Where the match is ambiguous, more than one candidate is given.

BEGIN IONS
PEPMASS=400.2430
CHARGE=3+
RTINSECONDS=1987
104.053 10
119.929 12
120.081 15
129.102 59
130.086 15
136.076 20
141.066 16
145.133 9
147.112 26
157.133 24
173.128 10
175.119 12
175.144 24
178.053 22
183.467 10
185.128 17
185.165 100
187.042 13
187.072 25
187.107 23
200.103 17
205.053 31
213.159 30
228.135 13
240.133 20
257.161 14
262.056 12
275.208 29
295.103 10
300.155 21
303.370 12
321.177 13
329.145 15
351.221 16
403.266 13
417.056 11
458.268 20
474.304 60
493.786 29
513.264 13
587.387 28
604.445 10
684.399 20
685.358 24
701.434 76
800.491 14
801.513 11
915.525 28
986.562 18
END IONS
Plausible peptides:
#1 VLADVNLAQKK, 0.99
Calculated mass: 1197.7081 Da; Precursor mass error: -0.8 ppm; Share of listed intensity explained: 67%; Cleavages seen: 9 of 10; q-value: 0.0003; Precursor neutral mass: 1197.707 Da; Residues whose order the peaks leave open: V1-L2
Matched peaks: 129.102 [y1-H2O]; 130.086 [y1-NH3]; 147.112 [y1]; 157.133 [internal LA-CO]; 185.128 [internal LA]; 185.165 [a2]; 187.072 [internal AD]; 200.103 [internal AQ]; 213.159 [b2]; 228.135 [internal NL]; 257.161 [internal QK]; 275.208 [y2]; 300.155 [internal LAD]; 329.145 [internal DVN]; 351.221 [y6(2+)]; 403.266 [y3]; 458.268 [y8(2+)]; 474.304 [y4]; 493.786 [y9(2+)]; 587.387 [y5]; 684.399 [y6-NH3]; 701.434 [y6]; 800.491 [y7]; 915.525 [y8]; 986.562 [y9]

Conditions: Cleavage enzyme: trypsin. Which instrument and fragmentation? Q Exactive and HCD.